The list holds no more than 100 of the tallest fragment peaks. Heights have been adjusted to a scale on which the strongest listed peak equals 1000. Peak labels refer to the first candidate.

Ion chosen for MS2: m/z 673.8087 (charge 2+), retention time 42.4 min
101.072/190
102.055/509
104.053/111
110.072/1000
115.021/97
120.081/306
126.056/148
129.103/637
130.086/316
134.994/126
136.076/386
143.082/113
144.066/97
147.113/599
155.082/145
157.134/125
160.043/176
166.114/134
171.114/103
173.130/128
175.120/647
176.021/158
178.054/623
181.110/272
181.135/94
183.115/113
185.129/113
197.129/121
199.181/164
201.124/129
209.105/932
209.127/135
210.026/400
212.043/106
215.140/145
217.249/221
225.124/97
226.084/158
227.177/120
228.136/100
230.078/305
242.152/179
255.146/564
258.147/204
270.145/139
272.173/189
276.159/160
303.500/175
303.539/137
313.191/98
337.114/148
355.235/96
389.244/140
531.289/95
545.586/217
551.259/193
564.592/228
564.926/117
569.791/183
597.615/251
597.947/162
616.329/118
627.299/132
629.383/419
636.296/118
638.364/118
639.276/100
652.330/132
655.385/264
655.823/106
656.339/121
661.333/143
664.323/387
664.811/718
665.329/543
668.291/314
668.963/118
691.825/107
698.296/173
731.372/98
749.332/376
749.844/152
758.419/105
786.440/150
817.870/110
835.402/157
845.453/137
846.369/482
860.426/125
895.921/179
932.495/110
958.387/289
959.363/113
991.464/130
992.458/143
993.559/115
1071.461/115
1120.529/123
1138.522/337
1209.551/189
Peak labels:
147.113	y1+
276.159	y2+
389.244	y3+
835.402	y6+
1138.522	y9+
1209.551	y10+
209.105	b2+
698.296	b6+
958.387	b8+
1071.461	b9+
129.103	y1-H2O+
130.086	y1-NH3+
258.147	y2-H2O+
1120.529	y9-H2O+
181.110	a2+
664.811	precursor-H2O++
102.055	imm(E)
104.053	imm(M)
110.072	imm(H)
Best match: HATSDWMEIEK
How sure: confident, 99%
Next best: none
Modified residues: none | Theoretical neutral mass: 1345.5973 Da | Mass error: +4.2 ppm | Explained intensity: 32% | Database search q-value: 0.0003

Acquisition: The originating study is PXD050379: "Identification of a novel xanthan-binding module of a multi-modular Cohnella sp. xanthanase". Biological source: Cohnella sp. The digest was prepared with trypsin. Run on Q Exactive HF, fragmented with HCD.